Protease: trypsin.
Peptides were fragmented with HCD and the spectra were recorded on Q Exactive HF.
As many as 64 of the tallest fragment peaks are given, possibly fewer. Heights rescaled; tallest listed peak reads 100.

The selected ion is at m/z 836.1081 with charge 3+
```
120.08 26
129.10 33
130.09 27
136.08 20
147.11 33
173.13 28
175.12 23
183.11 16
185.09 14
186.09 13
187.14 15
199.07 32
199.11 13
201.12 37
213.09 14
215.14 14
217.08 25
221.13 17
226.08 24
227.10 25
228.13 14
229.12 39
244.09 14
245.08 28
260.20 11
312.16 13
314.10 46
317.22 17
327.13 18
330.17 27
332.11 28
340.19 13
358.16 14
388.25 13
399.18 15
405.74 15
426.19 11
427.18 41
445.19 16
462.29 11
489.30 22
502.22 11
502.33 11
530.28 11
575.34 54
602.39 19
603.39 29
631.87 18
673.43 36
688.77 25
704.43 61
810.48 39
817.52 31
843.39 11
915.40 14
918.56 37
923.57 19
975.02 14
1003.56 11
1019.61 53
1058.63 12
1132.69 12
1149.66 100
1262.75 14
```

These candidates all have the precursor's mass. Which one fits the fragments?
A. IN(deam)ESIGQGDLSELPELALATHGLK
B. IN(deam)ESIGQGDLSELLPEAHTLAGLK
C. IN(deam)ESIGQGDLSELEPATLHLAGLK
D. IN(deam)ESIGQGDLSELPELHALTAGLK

Candidate D: IN(deam)ESIGQGDLSELPELHALTAGLK. For the b and y ions, the match counts are 16 for A, 16 for B, 15 for C and 20 for D.

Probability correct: 0.98
Matched peaks:
y1-H2O 129.10
y1-NH3 130.09
y1 147.11
internal-GQ 186.09
internal-LT-CO 187.14
internal-ES-H2O 199.07
internal-PE-CO 199.11
a2 201.12
internal-LT 215.14
internal-ES 217.08
internal-PE 227.10
b2 229.12
internal-N(deam)E 245.08
y2 260.20
internal-N(deam)ES-H2O 314.10
y3 317.22
a3 330.17
internal-N(deam)ES 332.11
internal-ELP 340.19
b3 358.16
y4 388.25
y8 2+ 405.74
b4-H2O 427.18
b4 445.19
y9 2+ 462.29
y5 489.30
y11 2+ 575.34
y6 602.39
y12 2+ 631.87
y7 673.43
y8 810.48
b9 915.40
y9 923.57
y19 2+ 975.02
y11 1149.66
y12 1262.75